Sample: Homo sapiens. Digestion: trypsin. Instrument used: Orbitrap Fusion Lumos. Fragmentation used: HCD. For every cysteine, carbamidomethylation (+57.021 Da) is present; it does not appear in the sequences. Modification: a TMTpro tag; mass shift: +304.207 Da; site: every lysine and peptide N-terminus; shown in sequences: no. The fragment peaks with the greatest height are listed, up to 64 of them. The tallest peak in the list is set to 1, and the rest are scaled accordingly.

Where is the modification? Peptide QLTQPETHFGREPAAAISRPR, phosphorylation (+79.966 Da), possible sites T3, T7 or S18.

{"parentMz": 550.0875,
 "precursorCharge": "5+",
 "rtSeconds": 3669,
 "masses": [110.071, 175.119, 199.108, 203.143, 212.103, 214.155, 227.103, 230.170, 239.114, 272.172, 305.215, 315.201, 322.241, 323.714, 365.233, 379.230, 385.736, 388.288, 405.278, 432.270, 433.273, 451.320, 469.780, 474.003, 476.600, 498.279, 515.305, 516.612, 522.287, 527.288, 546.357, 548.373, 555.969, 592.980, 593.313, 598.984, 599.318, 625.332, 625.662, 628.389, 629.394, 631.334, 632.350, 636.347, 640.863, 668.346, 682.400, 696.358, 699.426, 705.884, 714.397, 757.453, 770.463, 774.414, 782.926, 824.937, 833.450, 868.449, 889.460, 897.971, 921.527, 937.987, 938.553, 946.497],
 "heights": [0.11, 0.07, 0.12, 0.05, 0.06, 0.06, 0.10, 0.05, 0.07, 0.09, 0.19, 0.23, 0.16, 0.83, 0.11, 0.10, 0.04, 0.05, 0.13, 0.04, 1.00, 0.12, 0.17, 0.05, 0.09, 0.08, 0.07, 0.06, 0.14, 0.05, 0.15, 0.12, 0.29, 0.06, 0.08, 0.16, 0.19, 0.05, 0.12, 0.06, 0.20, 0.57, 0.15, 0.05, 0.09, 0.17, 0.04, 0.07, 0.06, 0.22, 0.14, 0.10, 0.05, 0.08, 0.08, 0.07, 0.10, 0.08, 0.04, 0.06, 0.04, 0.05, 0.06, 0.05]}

The peptide is QLT[Phospho]QPETHFGREPAAAISRPR; the site is T3. For y15³⁺ at 555.969, y16³⁺ at 598.984 and y17³⁺ at 631.334, T3 gives a match and placement on T7 gives none. The ion evidence from y9²⁺ at 469.780, y15³⁺ at 555.969 and y17³⁺ at 631.334 matches a modified T3 and not a modification on S18.

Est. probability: 99%
Interpreted peaks: 110.07 imm H; 175.12 y1; 199.11 internal PE-CO; 227.10 internal PE; 239.11 internal TH; 272.17 y2; 305.22 cleaved tag; 385.74 y7²⁺; 405.28 a1; 433.27 b1; 469.78 y9²⁺; 476.60 y13³⁺; 498.28 y4-NH3; 515.31 y4; 522.29 y14³⁺; 546.36 b2; 555.97 y15³⁺; 598.98 y16³⁺; 599.32 y16³⁺ iso1; 628.39 y5; 629.39 b3-H3PO4; 631.33 y17³⁺; 632.35 y12-NH3²⁺; 640.86 y12²⁺; 682.40 y6-NH3; 699.43 y6; 705.88 y13-NH3²⁺; 714.40 y13²⁺; 757.45 b4-H3PO4; 770.46 y7; 774.41 y14-NH3²⁺; 782.93 y14²⁺; 824.94 y15-NH3²⁺; 833.45 y15²⁺; 889.46 y16-NH3²⁺; 897.97 y16²⁺; 921.53 y9-NH3; 937.99 y17-NH3²⁺; 938.55 y9; 946.50 y17²⁺